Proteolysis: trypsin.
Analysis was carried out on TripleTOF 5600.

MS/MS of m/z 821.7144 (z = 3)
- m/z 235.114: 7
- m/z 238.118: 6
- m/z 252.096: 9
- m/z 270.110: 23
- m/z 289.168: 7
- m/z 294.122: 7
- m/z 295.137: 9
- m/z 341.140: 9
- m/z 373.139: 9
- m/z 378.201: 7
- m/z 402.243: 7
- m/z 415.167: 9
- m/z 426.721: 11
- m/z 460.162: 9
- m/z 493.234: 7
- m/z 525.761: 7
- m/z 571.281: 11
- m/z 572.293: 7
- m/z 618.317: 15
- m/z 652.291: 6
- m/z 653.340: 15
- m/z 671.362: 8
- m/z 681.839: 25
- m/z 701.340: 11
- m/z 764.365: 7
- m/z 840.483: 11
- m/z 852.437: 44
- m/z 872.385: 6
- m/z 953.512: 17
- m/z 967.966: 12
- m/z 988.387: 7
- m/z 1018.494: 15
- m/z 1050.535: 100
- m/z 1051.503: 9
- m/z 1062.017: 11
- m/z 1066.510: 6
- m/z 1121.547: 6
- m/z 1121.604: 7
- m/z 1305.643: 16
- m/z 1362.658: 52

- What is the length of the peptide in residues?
  It contains 24 residues.

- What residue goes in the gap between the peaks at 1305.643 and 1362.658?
  Peak-to-peak difference 57.015; matches glycine (G), residue mass 57.021.

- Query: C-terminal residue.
  R (arginine).

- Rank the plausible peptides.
  DGPASTSQDEIGPSAPTPHTDLNR
Confidence: confident

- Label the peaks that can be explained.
  y3 = 402.24, y5 = 618.32, y6(2+) = 378.20, y7 = 852.44, y7(2+) = 426.72, y9 = 1050.54, y9(2+) = 525.76, y12 = 1305.64, y12(2+) = 653.34, y13 = 1362.66, y13(2+) = 681.84, y18(2+) = 967.97, y19(2+) = 1018.49, y20(2+) = 1062.02, y22(3+) = 764.37, b3 = 270.11, b4 = 341.14, b10 = 988.39, b3-18 = 252.10, int. QDE = 373.14